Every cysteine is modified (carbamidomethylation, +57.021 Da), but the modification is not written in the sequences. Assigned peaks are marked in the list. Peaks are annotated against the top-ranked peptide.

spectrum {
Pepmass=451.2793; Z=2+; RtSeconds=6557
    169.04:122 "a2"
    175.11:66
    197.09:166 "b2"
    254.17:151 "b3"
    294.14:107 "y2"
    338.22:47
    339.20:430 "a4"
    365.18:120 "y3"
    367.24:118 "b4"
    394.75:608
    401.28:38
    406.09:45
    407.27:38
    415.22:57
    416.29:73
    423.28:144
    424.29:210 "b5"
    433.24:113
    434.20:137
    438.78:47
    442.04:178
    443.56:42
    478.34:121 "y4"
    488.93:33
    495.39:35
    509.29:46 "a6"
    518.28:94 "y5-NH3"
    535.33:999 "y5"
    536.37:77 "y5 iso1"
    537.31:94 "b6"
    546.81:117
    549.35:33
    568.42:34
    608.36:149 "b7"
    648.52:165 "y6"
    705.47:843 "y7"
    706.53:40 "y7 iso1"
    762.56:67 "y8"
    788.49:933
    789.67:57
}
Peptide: (+26.02)-IGGIGLAFK [weak, 55%]

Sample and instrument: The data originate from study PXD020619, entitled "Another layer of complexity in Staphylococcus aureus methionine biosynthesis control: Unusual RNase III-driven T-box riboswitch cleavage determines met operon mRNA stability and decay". The sample is from Staphylococcus aureus subsp. aureus str. Newman. The digest was prepared with trypsin. Peptides were fragmented with CID. Fragment tolerance: 0.5 m/z.